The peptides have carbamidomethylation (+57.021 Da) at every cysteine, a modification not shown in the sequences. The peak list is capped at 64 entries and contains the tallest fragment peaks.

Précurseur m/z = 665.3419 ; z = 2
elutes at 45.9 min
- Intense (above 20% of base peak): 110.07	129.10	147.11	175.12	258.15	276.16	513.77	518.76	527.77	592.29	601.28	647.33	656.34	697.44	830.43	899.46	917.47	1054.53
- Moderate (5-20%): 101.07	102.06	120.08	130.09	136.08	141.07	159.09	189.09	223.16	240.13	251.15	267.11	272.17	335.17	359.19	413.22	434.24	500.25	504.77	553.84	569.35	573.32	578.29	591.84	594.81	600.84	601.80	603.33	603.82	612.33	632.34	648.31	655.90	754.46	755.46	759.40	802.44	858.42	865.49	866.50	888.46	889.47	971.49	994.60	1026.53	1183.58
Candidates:
1. MARLTWASHEK, 0.99
Molecular formula: C58H92N18O16S | Share of listed intensity explained: 60% | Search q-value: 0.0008 | Source protein: Protein S100-A9 (S100A9, P06702) | Taxon: Homo sapiens | Measured neutral mass: 1328.669 Da | Specificity: one end was not made by the enzyme | Residues whose order the peaks leave open: M1-R3
Identified fragments: 102.06 = imm(E) | 110.07 = imm(H) | 129.10 = y1-H2O | 130.09 = y1-NH3 | 147.11 = y1 | 159.09 = imm(W) | 258.15 = y2-H2O | 267.11 = HE internal | 276.16 = y2 | 359.19 = b3 | 413.22 = y3 | 500.25 = y4 | 518.76 = b9-H2O++ | 527.77 = b9++ | 573.32 = b5 | 592.29 = b10++ | 656.34 = p-H2O++ | 759.40 = b6 | 802.44 = a7 | 830.43 = b7 | 858.42 = y7 | 889.47 = a8 | 899.46 = b8-H2O | 917.47 = b8 | 971.49 = y8 | 1026.53 = a9 | 1054.53 = b9 | 1183.58 = b10

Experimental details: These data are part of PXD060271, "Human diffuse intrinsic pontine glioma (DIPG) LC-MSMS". The sample originates from Homo sapiens. Conditions of this sample: material: cells; extract: anti-Flag immunoprecipitation. The proteins had been digested by trypsin. Fragmentation by HCD; spectra measured on Q Exactive HF.